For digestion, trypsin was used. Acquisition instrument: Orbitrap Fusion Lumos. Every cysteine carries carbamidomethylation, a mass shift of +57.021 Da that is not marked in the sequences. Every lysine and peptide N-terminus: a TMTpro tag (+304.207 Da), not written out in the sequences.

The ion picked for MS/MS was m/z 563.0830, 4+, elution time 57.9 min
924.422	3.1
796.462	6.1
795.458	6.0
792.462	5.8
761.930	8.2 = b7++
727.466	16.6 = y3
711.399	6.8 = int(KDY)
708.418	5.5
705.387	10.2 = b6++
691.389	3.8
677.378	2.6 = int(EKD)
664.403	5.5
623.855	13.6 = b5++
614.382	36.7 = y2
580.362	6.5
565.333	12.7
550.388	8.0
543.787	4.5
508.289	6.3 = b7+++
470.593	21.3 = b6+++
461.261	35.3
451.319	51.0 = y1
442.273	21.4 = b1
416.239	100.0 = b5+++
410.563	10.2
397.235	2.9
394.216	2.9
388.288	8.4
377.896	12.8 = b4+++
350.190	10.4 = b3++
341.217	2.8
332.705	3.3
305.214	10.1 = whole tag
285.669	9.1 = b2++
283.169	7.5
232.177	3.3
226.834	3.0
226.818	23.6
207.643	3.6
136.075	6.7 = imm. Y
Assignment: HQEKDYLLYK, firm
Modifications: only the fixed ones; Molecular formula: C86[13C]21H168N18[15N]6O27; Theoretical neutral mass: 2248.3037 Da; Precursor error: -0.4 ppm; Intensity explained: 66%; Bonds covered: 9 of 9; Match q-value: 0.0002; Residues whose order the peaks leave open: none